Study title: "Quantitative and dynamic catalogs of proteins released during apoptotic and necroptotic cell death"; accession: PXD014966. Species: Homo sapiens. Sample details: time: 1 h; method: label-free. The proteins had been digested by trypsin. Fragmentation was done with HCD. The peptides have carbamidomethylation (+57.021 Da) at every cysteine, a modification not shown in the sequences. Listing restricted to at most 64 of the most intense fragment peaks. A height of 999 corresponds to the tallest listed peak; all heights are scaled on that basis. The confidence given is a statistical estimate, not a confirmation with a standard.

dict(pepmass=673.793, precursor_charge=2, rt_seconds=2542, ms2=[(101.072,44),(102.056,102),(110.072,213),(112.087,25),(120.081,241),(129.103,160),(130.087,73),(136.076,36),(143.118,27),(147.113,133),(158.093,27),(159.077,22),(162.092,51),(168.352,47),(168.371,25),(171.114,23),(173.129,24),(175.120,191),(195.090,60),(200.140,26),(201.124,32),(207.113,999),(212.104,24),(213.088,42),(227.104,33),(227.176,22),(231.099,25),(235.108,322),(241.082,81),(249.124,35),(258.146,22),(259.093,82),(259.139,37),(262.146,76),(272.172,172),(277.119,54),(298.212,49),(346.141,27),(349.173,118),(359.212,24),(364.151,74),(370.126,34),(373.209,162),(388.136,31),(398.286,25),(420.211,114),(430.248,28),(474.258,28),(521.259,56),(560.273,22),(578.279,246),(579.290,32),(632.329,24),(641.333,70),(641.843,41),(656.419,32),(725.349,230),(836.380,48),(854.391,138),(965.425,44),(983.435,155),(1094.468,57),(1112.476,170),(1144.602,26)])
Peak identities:
m/z 207.113: a2
m/z 235.108: b2
m/z 578.279: y6
m/z 120.081: imm(F)
m/z 725.349: y7
m/z 1112.476: y10
m/z 129.103: y1-H2O
m/z 983.435: y9
m/z 854.391: y8
m/z 147.113: y1
m/z 349.173: y3
m/z 420.211: y4
m/z 102.056: imm(E)
m/z 259.093: internal EE
m/z 241.082: internal EE-H2O
m/z 364.151: b3
m/z 130.087: y1-NH3
m/z 1094.468: y10-H2O
m/z 521.259: y5
m/z 277.119: internal FE
m/z 836.380: y8-H2O
m/z 965.425: y9-H2O
m/z 249.124: internal FE-CO
m/z 370.126: internal EEE-H2O
m/z 388.136: internal EEE
m/z 346.141: b3-H2O
m/z 231.099: internal EE-CO
m/z 560.273: y6-H2O
m/z 159.077: internal GT
Best hit: SFEEEFGTASDK
Probability correct: 99%
Could also be: none found
Cleavages seen: 9 of 11; Organism: Homo sapiens; Observed mass: 1345.571 Da; Residues the ladder does not order: S1-F2, S10-D11